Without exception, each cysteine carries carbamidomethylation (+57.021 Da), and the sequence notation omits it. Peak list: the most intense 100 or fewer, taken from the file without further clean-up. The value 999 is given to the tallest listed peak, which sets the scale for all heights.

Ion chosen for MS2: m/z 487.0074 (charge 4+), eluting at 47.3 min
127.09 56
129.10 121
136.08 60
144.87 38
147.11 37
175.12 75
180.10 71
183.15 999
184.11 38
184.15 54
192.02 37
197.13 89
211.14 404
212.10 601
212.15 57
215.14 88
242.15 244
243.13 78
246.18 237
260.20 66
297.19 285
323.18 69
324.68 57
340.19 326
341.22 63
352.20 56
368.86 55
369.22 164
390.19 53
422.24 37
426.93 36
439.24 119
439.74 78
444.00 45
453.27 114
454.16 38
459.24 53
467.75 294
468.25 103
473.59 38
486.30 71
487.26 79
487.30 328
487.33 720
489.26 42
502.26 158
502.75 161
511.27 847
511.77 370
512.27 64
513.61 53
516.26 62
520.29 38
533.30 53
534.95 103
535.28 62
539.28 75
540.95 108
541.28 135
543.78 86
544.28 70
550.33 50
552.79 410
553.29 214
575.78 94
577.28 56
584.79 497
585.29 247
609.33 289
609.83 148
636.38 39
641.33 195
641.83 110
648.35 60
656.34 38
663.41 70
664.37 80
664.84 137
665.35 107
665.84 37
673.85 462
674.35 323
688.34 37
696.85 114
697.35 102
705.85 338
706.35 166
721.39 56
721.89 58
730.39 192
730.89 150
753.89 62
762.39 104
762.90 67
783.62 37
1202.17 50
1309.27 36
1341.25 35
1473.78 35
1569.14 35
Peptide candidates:
1. GGPLPLEIM[Oxidation]SGGGTHRPPR | 0.99
Elemental formula: C83H137N27O25S
Precursor error: +0.3 ppm
Matched intensity: 57%
Cleavages seen: 11 of 18
Protein's organism: Homo sapiens
Order not shown by the fragments: G1-P3, G12-R16
Peak labels:
511.27: y10²⁺
212.10: b3
584.79: y11²⁺
673.85: y13-CH4SO²⁺
552.79: y11-CH4SO²⁺
511.77: y10²⁺ isotope
705.85: y13²⁺
340.19: PLE internal
674.35: y13-CH4SO²⁺ isotope
467.75: y9²⁺
609.33: y12-CH4SO²⁺
585.29: y11²⁺ isotope
553.29: y11-CH4SO²⁺ isotope
641.33: y12²⁺
730.39: y14-CH4SO²⁺
706.35: y13²⁺ isotope
369.22: y3
502.75: y10-NH3²⁺
502.26: y10-H2O²⁺
730.89: y14-CH4SO²⁺ isotope
609.83: y12-CH4SO²⁺ isotope
541.28: y15³⁺ isotope
439.24: y8²⁺
696.85: y13-H2O²⁺
453.27: LPLE internal
540.95: y15³⁺
762.39: y14²⁺
468.25: y9²⁺ isotope
697.35: y13-H2O²⁺ isotope
575.78: y11-H2O²⁺
664.37: b7
439.74: y8²⁺ isotope
175.12: y1
323.18: y5-NH3²⁺
762.90: y14²⁺ isotope
512.27: y10²⁺ 2nd isotope
753.89: y14-NH3²⁺
352.20: y3-NH3
459.24: y9-NH3²⁺
390.19: y11³⁺
550.33: PLPLE internal
636.38: a7
184.11: a3
422.24: b5

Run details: Biological source: Homo sapiens. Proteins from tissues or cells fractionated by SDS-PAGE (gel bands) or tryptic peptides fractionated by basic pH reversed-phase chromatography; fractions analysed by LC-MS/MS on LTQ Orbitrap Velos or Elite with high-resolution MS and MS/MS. Recorded for this sample: clinical group: histologically normal; time: adult; material: CD8+ T cells; extract: SDS-PAGE gel protein fractionation; method: gel fractionation, LTQ Orbitrap Elite; fraction: 07. Digest: trypsin. The peptide ions were fragmented by HCD.